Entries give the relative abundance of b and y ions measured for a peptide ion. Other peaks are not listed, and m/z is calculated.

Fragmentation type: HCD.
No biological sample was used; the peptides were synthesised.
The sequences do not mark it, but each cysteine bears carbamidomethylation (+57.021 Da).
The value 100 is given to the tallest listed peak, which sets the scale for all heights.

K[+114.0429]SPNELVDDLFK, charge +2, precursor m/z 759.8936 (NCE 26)
mass=147.113, height=4 (y1)
mass=294.181, height=5 (y2)
mass=330.177, height=45 (b2)
mass=407.265, height=4 (y3)
mass=522.292, height=7 (y4)
mass=541.273, height=2 (b4)
mass=595.309, height=16 (y10++)
mass=637.319, height=9 (y5)
mass=638.825, height=3 (y11++)
mass=670.315, height=4 (b5)
mass=736.388, height=8 (y6)
mass=783.400, height=5 (b6)
mass=849.472, height=8 (y7)
mass=882.468, height=5 (b7)
mass=978.514, height=5 (y8)
mass=997.495, height=4 (b8)
mass=1092.557, height=3 (y9)
mass=1112.522, height=3 (b9)
mass=1189.610, height=100 (y10)
mass=1225.606, height=4 (b10)
mass=1276.642, height=9 (y11)
mass=1372.674, height=3 (b11)

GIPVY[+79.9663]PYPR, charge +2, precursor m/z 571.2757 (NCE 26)
mass=486.223, height=100 (y7++)
mass=532.288, height=4 (y4)
mass=775.317, height=3 (y5)
mass=874.386, height=1 (y6)
mass=971.439, height=5 (y7)

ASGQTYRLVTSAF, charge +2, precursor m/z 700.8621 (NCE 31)
mass=159.076, height=51 (b2)
mass=166.086, height=100 (y1)
mass=216.098, height=3 (b3)
mass=237.123, height=66 (y2)
mass=324.155, height=13 (y3)
mass=344.156, height=12 (b4)
mass=382.688, height=14 (b7++)
mass=425.203, height=10 (y4)
mass=439.230, height=26 (b8++)
mass=445.204, height=4 (b5)
mass=488.764, height=17 (b9++)
mass=539.288, height=12 (b10++)
mass=582.804, height=3 (b11++)
mass=764.369, height=24 (b7)
mass=793.457, height=12 (y7)
mass=877.453, height=37 (b8)
mass=956.520, height=20 (y8)
mass=976.521, height=74 (b9)
mass=1057.568, height=38 (y9)
mass=1077.569, height=44 (b10)
mass=1164.601, height=31 (b11)
mass=1235.638, height=25 (b12)
mass=1242.648, height=12 (y11)

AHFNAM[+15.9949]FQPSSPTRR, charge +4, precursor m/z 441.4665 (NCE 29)
mass=175.119, height=9 (y1)
mass=209.103, height=9 (b2)
mass=265.164, height=2 (y4++)
mass=267.484, height=3 (y7+++)
mass=271.130, height=2 (b5++)
mass=308.680, height=2 (y5++)
mass=344.647, height=4 (b6++)
mass=352.196, height=6 (y6++)
mass=356.172, height=4 (b3)
mass=400.722, height=100 (y7++)
mass=408.205, height=2 (y10+++)
mass=464.752, height=5 (y8++)
mass=470.215, height=8 (b4)
mass=529.320, height=2 (y4)
mass=538.286, height=19 (y9++)
mass=541.252, height=25 (b5)
mass=688.287, height=17 (b6)
mass=703.385, height=3 (y6)
mass=800.437, height=3 (y7)
mass=835.356, height=3 (b7)

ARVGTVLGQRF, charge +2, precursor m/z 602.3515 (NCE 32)
mass=166.086, height=19 (y1)
mass=228.146, height=34 (b2)
mass=322.187, height=12 (y2)
mass=327.214, height=8 (b3)
mass=349.221, height=2 (b7++)
mass=384.235, height=3 (b4)
mass=450.246, height=9 (y3)
mass=485.283, height=12 (b5)
mass=507.267, height=36 (y4)
mass=519.812, height=66 (b10++)
mass=566.833, height=7 (y10++)
mass=584.352, height=47 (b6)
mass=620.352, height=46 (y5)
mass=697.436, height=69 (b7)
mass=719.420, height=31 (y6)
mass=754.457, height=32 (b8)
mass=820.468, height=19 (y7)
mass=877.489, height=84 (y8)
mass=882.516, height=35 (b9)
mass=976.557, height=100 (y9)

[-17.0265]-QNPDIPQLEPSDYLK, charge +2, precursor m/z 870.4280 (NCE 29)
mass=147.113, height=4 (y1)
mass=260.197, height=2 (y2)
mass=323.135, height=5 (b3)
mass=423.260, height=1 (y3)
mass=438.162, height=63 (b4)
mass=551.246, height=5 (b5)
mass=595.309, height=21 (y10++)
mass=651.851, height=2 (y11++)
mass=722.372, height=34 (y6)
mass=757.891, height=2 (y13++)
mass=851.415, height=9 (y7)
mass=964.499, height=8 (y8)
mass=1092.557, height=2 (y9)
mass=1189.610, height=100 (y10)

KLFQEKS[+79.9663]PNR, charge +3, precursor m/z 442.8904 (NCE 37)
mass=175.119, height=37 (y1)
mass=193.611, height=11 (y3++)
mass=242.186, height=3 (b2)
mass=289.162, height=12 (y2)
mass=341.158, height=2 (y5++)
mass=386.215, height=100 (y3)
mass=389.255, height=3 (b3)
mass=543.242, height=5 (y8++)
mass=553.213, height=3 (y4)
mass=646.356, height=4 (b5)
mass=681.308, height=2 (y5)
mass=774.451, height=3 (b6)
mass=810.351, height=2 (y6)

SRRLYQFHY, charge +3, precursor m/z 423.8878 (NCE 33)
mass=182.081, height=36 (y1)
mass=200.624, height=8 (b3++)
mass=244.140, height=1 (b2)
mass=257.166, height=3 (b4++)
mass=319.140, height=23 (y2)
mass=338.698, height=14 (b5++)
mass=400.242, height=4 (b3)
mass=402.727, height=100 (b6++)
mass=466.208, height=4 (y3)
mass=476.262, height=61 (b7++)
mass=544.791, height=35 (b8++)
mass=594.267, height=3 (y4)
mass=676.389, height=6 (b5)
mass=757.330, height=1 (y5)
mass=804.448, height=13 (b6)
mass=951.516, height=9 (b7)

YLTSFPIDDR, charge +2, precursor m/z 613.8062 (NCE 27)
mass=175.119, height=7 (y1)
mass=277.155, height=43 (b2)
mass=290.146, height=17 (y2)
mass=308.158, height=6 (y5++)
mass=378.202, height=11 (b3)
mass=381.693, height=8 (y6++)
mass=405.173, height=3 (y3)
mass=465.234, height=2 (b4)
mass=475.733, height=2 (y8++)
mass=518.257, height=2 (y4)
mass=612.303, height=3 (b5)
mass=615.310, height=100 (y5)
mass=762.378, height=26 (y6)
mass=849.410, height=34 (y7)
mass=950.458, height=97 (y8)
mass=1063.542, height=5 (y9)

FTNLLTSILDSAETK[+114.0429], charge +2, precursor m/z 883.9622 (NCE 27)
mass=249.123, height=9 (b2)
mass=261.156, height=35 (y1)
mass=362.203, height=57 (y2)
mass=363.166, height=39 (b3)
mass=476.250, height=49 (b4)
mass=491.246, height=14 (y3)
mass=562.283, height=11 (y4)
mass=589.334, height=28 (b5)
mass=646.341, height=2 (y11++)
mass=649.315, height=22 (y5)
mass=690.382, height=13 (b6)
mass=759.904, height=2 (y13++)
mass=764.342, height=35 (y6)
mass=777.414, height=5 (b7)
mass=810.428, height=1 (y14++)
mass=877.426, height=53 (y7)
mass=890.498, height=7 (b8)
mass=990.510, height=22 (y8)
mass=1003.582, height=5 (b9)
mass=1077.542, height=48 (y9)
mass=1118.609, height=3 (b10)
mass=1178.590, height=100 (y10)
mass=1205.641, height=3 (b11)
mass=1276.678, height=1 (b12)
mass=1291.674, height=46 (y11)
mass=1404.758, height=8 (y12)
mass=1405.721, height=7 (b13)
mass=1518.801, height=6 (y13)

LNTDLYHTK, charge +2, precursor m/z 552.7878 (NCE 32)
mass=147.113, height=36 (y1)
mass=228.134, height=59 (b2)
mass=248.160, height=25 (y2)
mass=329.182, height=6 (b3)
mass=385.219, height=32 (y3)
mass=439.224, height=11 (y7++)
mass=444.209, height=15 (b4)
mass=496.246, height=8 (y8++)
mass=548.283, height=36 (y4)
mass=661.367, height=35 (y5)
mass=776.394, height=45 (y6)
mass=877.441, height=100 (y7)
mass=991.484, height=43 (y8)

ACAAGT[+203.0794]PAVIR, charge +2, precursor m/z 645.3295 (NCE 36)
mass=175.119, height=48 (y1)
mass=232.075, height=88 (b2)
mass=278.184, height=2 (y5++)
mass=288.203, height=16 (y2)
mass=303.112, height=77 (b3)
mass=374.149, height=12 (b4)
mass=387.271, height=5 (y3)
mass=431.171, height=3 (b5)
mass=458.309, height=2 (y4)
mass=555.361, height=100 (y5)
mass=859.488, height=5 (y6)
mass=916.510, height=26 (y7)
mass=987.547, height=23 (y8)
mass=1058.584, height=34 (y9)

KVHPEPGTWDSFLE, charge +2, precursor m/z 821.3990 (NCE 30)
mass=148.060, height=24 (y1)
mass=228.171, height=8 (b2)
mass=261.145, height=95 (y2)
mass=365.230, height=76 (b3)
mass=408.213, height=9 (y3)
mass=423.727, height=2 (b8++)
mass=462.282, height=2 (b4)
mass=495.245, height=3 (y4)
mass=516.767, height=4 (b9++)
mass=574.280, height=34 (b10++)
mass=591.325, height=52 (b5)
mass=610.272, height=2 (y5)
mass=617.796, height=71 (b11++)
mass=688.378, height=2 (b6)
mass=691.330, height=100 (b12++)
mass=745.399, height=3 (b7)
mass=747.872, height=84 (b13++)
mass=796.351, height=2 (y6)
mass=846.447, height=17 (b8)
mass=1032.526, height=16 (b9)
mass=1051.473, height=26 (y9)
mass=1147.553, height=24 (b10)
mass=1234.585, height=25 (b11)
mass=1277.568, height=13 (y11)
mass=1381.654, height=28 (b12)
mass=1494.738, height=1 (b13)